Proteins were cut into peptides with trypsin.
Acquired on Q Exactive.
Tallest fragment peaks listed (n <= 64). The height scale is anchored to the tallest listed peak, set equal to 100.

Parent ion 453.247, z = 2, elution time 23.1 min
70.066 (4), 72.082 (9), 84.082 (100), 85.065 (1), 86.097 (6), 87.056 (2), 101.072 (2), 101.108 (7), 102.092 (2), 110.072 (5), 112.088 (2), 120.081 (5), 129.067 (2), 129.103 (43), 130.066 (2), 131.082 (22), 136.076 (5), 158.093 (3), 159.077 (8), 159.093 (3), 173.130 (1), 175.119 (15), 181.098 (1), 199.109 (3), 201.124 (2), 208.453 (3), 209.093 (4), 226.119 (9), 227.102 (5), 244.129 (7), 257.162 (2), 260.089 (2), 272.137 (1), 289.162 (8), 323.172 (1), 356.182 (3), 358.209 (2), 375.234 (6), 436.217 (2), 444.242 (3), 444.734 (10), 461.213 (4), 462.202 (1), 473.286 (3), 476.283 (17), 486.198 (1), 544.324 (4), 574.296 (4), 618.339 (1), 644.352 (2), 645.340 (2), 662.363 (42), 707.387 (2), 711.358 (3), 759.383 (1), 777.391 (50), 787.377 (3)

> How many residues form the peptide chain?
Peptide length = 7 residues.

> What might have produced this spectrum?
#1 KDWTTVR [0.99]

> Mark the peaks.
- 175.12: y1
- 375.23: y3
- 476.28: y4
- 662.36: y5
- 777.39: y6
- 244.13: b2
- 158.09: y1-NH3
- 257.16: y2-NH3
- 358.21: y3-NH3
- 644.35: y5-H2O
- 645.34: y5-NH3
- 323.17: y5-NH3++
- 759.38: y6-H2O
- 226.12: b2-H2O
- 227.10: b2-NH3
- 101.11: a1
- 444.24: prec-H2O++
- 444.73: prec-NH3++
- 173.13: internal-TV-CO
- 201.12: internal-TV
- 72.08: imm(V)
- 84.08: imm(K-NH3)
- 112.09: imm(R-NH3)
- 159.09: imm(W)

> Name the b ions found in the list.
b2.

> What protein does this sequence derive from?
Lysine-arginine-ornithine-binding periplasmic family protein (DM43_2267, A0AA88YXZ9, Burkholderia cepacia), residues 23 to 29 (not unique: other genes encoding it, 14).

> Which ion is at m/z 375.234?
The signal at m/z 375.234 is annotated y3: the last 3 residues (TVR), charge 1+.

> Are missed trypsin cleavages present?
1, located after K1.